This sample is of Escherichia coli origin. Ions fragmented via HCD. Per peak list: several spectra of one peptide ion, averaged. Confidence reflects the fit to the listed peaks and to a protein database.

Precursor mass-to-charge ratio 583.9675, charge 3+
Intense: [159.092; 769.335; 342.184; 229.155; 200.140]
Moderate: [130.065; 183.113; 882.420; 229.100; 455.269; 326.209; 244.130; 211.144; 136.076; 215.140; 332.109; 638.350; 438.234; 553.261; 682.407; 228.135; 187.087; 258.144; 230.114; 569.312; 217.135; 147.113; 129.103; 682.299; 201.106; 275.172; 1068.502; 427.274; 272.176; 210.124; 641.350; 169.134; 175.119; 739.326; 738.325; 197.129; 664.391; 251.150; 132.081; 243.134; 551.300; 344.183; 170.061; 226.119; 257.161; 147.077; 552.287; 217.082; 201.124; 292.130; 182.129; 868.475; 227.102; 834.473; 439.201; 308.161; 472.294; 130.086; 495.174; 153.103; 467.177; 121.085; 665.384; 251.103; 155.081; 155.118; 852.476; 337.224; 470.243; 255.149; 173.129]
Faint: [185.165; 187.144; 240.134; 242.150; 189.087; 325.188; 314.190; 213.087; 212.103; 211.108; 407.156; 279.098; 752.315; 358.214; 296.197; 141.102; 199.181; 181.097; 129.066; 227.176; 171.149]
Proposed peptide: QVPMLLWLSEDYQK - confident, 99%
Chemical formula: C81H124N18O23S
Explained intensity: 50%
Protein match: Phosphoethanolamine transferase EptA (eptA, P30845)
Location: 481-494
Residues the ladder does not order: Q1-V2, M4-L5
Fragment matches:
y1-H2O: 129.103
y1-NH3: 130.086
immonium Y: 136.076
y1: 147.113
immonium W: 159.092
a2: 200.140
b2-H2O: 210.124
b2-NH3: 211.108
b2: 228.135
y2-H2O: 257.161
y2-NH3: 258.144
y2: 275.172
b3-NH3: 308.161
b3: 325.188
int SED: 332.109
int PML: 342.184
int MLL: 358.214
int DYQ: 407.156
y3: 438.234
b4-NH3: 439.201
int PMLL: 455.269
int SEDY: 495.174
b5-H2O: 551.300
b5-NH3: 552.287
y4: 553.261
b5: 569.312
int PMLLW: 641.350
b6-H2O: 664.391
b6-H2O iso1: 665.384
y5: 682.299
y6-NH3: 752.315
y6: 769.335
b7: 868.475
y7: 882.420
y8: 1068.502